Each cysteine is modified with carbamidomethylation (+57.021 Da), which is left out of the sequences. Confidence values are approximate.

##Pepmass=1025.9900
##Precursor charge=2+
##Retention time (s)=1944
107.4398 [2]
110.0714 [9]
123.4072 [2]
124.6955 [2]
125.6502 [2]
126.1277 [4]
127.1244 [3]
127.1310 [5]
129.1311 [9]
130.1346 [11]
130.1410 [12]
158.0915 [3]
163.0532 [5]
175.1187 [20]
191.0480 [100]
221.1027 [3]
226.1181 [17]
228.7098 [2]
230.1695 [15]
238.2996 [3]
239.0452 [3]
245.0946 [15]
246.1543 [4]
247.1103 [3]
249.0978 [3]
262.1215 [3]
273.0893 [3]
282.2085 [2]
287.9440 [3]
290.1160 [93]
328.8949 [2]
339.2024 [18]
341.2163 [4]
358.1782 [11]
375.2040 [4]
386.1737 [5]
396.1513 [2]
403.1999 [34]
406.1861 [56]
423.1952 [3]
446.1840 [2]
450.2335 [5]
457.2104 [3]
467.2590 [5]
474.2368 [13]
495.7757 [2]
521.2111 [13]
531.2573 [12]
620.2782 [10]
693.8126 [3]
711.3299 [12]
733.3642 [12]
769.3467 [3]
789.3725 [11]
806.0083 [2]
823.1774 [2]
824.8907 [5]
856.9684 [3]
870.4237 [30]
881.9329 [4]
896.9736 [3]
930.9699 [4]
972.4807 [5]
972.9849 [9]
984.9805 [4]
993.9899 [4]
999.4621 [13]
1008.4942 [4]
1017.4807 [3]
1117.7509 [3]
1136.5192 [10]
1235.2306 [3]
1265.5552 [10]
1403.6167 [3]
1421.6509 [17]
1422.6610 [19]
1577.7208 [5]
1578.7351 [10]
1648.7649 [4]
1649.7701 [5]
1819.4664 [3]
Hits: {"(carb)-M(ox)VLAGVGVEHEHLVDCAR": 0.99}
Modifications: carbamylation on the N-terminus and oxidation on M1
Elemental formula: C85H139N27O28S2
Calculated monoisotopic mass: 2049.9724 Da
Bond coverage: 16 of 17
Protein match: Mitochondrial-processing peptidase subunit alpha (PMPCA, Q10713)
Organism: Homo sapiens
Neutral mass: 2049.965 Da
Ion assignments: 191.0480 (b1), 290.1160 (b2), 406.1861 (y3), 403.1999 (b3), 870.4237 (y7), 175.1187 (y1), 1422.6610 (y12 iso1), 339.2024 (b3-CH4SO), 1421.6509 (y12), 226.1181 (b2-CH4SO), 521.2111 (y4), 474.2368 (b4), 999.4621 (y8), 733.3642 (y6), 711.3299 (y12^2), 531.2573 (b5), 789.3725 (y14^2), 620.2782 (y5), 1136.5192 (y9), 1265.5552 (y10), 110.0714 (imm(H)), 467.2590 (b5-CH4SO), 163.0532 (a1), 1577.7208 (y14), 824.8907 (y15^2), 1649.7701 (y15 iso1), 993.9899 (prec-CH4SO^2), 341.2163 (internal VLAG), 375.2040 (a3), 246.1543 (y2), 930.9699 (y17^2), 1648.7649 (y15), 262.1215 (a2), 423.1952 (internal GVEH), 1017.4807 (prec-NH3^2), 158.0915 (y1-NH3), 396.1513 (internal EHE)

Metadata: Sample from Homo sapiens. Experimental condition: strain: U1810; material: lung cancer cell line cells; time: 32 h after transfection; method: TMT-10plex, HiRIEF, Q Exactive. For digestion, trypsin was used. Which fragmentation method? HCD.